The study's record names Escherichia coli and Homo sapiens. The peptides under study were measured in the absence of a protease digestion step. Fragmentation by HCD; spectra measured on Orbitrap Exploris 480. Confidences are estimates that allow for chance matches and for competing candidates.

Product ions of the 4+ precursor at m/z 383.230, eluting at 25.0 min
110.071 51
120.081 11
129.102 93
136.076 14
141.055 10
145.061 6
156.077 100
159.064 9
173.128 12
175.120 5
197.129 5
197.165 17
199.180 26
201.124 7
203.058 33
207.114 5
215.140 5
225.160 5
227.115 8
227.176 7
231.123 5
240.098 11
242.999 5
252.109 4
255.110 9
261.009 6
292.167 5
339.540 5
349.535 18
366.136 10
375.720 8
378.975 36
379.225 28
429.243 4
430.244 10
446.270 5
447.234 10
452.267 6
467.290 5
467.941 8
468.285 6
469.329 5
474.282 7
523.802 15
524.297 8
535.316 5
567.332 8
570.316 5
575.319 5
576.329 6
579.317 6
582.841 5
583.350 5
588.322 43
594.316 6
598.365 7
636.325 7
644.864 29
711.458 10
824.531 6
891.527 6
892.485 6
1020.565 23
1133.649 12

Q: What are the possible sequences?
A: KIIEARLKMYKH (99%)

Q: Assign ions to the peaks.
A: 110.071: imm(H) | 136.076: imm(Y) | 156.077: y1 | 199.180: internal-II-28 | 225.160: b2-17 | 227.176: internal-II | 292.167: internal-YK | 349.535: y8^3 | 378.975: precursor-17^4 | 379.225: precursor-17^4 M+1 | 430.244: y10^3 | 447.234: y3 | 467.290: b4-17 | 467.941: y11^3 | 523.802: y8^2 | 579.317: y9-18^2 | 588.322: y9^2 | 644.864: y10^2 | 711.458: b6 | 824.531: b7

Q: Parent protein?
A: Proteasome subunit beta type-1 (PSMB1, P20618, Homo sapiens), residues 94 to 105.

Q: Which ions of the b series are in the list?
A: b6 and b7.

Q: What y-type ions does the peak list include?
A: y1, y3, y8, y9, y10 and y11.

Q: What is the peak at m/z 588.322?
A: Identity of m/z 588.322: y9^2 - the last 9 residues (EARLKMYKH), charge 2+.